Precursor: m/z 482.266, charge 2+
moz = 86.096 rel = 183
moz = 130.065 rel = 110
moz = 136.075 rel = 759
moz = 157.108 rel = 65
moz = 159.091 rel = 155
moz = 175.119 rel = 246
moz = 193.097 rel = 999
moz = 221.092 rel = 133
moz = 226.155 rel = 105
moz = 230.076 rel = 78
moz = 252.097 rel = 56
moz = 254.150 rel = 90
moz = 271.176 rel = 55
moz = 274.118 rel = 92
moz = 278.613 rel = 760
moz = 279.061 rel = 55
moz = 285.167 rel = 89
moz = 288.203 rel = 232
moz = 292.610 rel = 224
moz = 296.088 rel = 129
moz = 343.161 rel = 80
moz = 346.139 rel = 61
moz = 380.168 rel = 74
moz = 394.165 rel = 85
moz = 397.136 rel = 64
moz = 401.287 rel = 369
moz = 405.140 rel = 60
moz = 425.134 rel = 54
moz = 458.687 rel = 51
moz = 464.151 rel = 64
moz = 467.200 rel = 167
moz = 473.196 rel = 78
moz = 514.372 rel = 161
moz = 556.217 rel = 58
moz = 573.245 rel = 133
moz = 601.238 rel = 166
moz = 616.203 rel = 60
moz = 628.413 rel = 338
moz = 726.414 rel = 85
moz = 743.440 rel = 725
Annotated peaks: y1+ +R 175.119, y2+ +L 288.203, y3+ +I 401.287, y4+ +L 514.372, y5+ +N 628.413, y6+ +D 743.440, b2+ +GY 221.092, y1-H2O+ 157.108, y2-NH3+ 271.176, y6-NH3+ 726.414, a2+ 193.097, int(DN) 230.076, int(DNL) 343.161, Imm-L/I 86.096, Imm-Y 136.075
Candidate peptides:
#1 GYDNLILR: 99%
Modifications: none
Formula: C43H70N12O13
Monoisotopic mass: 962.5185 Da
Explained intensity: 60%
Cleavages seen: 6 of 7
Neutral mass: 962.517 Da

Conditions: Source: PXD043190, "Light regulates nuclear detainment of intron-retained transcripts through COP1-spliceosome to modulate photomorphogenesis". This one is from Arabidopsis thaliana. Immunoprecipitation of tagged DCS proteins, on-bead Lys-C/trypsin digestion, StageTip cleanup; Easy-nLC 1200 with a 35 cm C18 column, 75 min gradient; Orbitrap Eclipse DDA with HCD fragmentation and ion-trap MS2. Experimental condition: genotype: DCS2 overexpression (YFP tag); treatment: immunoprecipitation bait DCS2 (YFP tag). Digestion of the proteins employed trypsin. Precursor fragmentation: HCD.